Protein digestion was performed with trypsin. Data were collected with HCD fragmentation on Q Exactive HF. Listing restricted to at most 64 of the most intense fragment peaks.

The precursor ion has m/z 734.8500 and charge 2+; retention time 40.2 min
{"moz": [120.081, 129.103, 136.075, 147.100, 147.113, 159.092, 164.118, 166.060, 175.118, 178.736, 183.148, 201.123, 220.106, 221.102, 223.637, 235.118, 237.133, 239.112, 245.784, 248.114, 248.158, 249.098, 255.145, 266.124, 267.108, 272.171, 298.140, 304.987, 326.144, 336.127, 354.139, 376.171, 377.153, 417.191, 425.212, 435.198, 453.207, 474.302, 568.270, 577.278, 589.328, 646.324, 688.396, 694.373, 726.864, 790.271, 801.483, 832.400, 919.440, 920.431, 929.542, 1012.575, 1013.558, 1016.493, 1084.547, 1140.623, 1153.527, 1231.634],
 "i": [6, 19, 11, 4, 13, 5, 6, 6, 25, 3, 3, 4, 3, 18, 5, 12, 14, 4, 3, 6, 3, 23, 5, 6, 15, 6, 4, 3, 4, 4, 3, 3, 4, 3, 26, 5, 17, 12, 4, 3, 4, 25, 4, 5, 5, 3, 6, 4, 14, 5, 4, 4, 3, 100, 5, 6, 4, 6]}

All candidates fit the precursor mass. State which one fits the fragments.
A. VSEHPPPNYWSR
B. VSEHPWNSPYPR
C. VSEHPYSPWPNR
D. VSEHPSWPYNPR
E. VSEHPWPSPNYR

Pick D, VSEHPSWPYNPR.

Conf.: 0.99
Labelled peaks: y1 = 175.118, y2 = 272.171, y5 = 646.324, y6 = 832.400, y7 = 919.440, y8 = 1016.493, y9^2+ = 577.278, b4 = 453.207, b8 = 920.431, y2-NH3 = 255.145, y9-H2O^2+ = 568.270, b3-H2O = 298.140, b4-H2O = 435.198, a4 = 425.212, int(HP) = 235.118, int(EH-CO) = 239.112, int(EH-H2O) = 249.098, int(EH) = 267.108, int(SEH-H2O) = 336.127, int(SEH) = 354.139, immonium Y = 136.075, immonium W = 159.092